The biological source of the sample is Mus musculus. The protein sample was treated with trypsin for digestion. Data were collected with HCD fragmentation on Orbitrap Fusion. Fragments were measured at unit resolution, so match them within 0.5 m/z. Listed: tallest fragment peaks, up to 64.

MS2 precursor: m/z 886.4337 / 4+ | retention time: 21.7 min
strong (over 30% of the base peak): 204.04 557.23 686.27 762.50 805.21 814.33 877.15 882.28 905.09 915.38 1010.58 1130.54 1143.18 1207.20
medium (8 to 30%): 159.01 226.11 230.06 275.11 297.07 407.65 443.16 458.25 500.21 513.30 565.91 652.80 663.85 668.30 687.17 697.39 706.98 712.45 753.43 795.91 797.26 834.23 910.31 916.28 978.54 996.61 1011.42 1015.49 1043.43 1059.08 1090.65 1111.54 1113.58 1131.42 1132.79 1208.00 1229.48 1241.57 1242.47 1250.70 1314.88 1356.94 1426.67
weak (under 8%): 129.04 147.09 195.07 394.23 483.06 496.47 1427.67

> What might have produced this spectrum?
1) AGPAWM[+15.9949]VTRNEGHEEKPLPPAQSQTQEGGPAAGK (confidence 98%)

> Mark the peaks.
y1 at 147.09, immonium W at 159.01, y2 at 204.04, b3 at 226.11, y3 at 275.11, b4 at 297.07, y9++ at 407.65, y5 at 443.16, y10++ at 458.25, y6 at 500.21, y7 at 557.23, y12++ at 565.91, y8-H2O at 668.30, y8 at 686.27, y8 M+1 at 687.17, b13++ at 712.45, y16++ or b21+++ at 762.50, y9-NH3 at 797.26, b22+++ at 805.21, y9 at 814.33, b23+++ at 834.23, y26+++ at 905.09, y10 at 915.38, y10 M+1 at 916.28, b18++ at 1010.58, y11 at 1043.43, b19++ at 1059.08, y12 at 1130.54, y12 M+1 at 1131.42, b21++ at 1143.18, b22++ at 1207.20, b11 at 1229.48, b23-H2O++ or y13-NH3 at 1241.57, b23++ at 1250.70, b24++ at 1314.88, y15 at 1426.67, y15 M+1 at 1427.67

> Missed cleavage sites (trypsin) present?
No cut occurred after R9, so the count is 1.

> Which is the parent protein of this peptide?
Microtubule-associated protein 6 (Map6, Q7TSJ2), residues 239 to 272.

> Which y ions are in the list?
y1, y2, y3, y5, y6, y7, y8, y9, y10, y11, y12, y15 and y26.

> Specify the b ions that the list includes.
b3, b4, b11, b13, b18, b19, b21, b22, b23 and b24.